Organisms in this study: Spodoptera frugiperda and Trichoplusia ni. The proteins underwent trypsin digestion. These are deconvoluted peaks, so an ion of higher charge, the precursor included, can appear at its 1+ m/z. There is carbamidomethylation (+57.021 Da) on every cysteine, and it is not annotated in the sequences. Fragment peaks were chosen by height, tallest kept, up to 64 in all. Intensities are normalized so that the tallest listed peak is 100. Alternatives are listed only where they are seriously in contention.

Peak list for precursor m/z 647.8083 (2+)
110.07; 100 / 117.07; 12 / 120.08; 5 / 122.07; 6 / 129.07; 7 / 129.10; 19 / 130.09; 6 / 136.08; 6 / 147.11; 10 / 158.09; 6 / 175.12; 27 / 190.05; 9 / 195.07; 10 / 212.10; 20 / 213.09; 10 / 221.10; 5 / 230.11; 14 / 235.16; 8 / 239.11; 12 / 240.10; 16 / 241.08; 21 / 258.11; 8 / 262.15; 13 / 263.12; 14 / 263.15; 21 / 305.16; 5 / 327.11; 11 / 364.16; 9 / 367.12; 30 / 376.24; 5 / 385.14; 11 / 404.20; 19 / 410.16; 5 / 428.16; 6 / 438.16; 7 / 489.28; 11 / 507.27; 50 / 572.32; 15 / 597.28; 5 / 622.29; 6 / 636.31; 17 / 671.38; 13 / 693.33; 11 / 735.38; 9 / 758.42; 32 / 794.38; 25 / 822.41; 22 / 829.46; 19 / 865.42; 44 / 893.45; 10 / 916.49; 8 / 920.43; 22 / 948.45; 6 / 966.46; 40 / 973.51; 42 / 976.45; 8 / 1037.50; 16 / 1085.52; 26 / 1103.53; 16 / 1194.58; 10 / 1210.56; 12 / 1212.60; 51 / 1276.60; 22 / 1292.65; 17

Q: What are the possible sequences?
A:
  QEGSASVM[Oxidation]NLSR, probability 99%

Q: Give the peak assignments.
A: 973.51 (y10-CH4SO), 758.42 (y7-CH4SO), 175.12 (y1), 822.41 (y7), 241.08 (b2-NH3), 829.46 (y8-CH4SO), 636.31 (y5), 240.10 (b2-H2O), 1037.50 (y10), 572.32 (y5-CH4SO), 230.11 (a2), 262.15 (y2), 671.38 (y6-CH4SO), 489.28 (y4), 385.14 (b4-NH3), 893.45 (y8), 735.38 (y6), 916.49 (y9-CH4SO), 158.09 (y1-NH3)

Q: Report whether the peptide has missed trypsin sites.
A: None.

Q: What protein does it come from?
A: Kinesin-like protein Klp98A (LOC118275396, A0A9R0EVB7, Spodoptera frugiperda), residues 557 to 568; number of other genes with the same peptide: 2.

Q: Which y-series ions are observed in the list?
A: y1, y2, y4, y5, y6, y7, y8 and y10.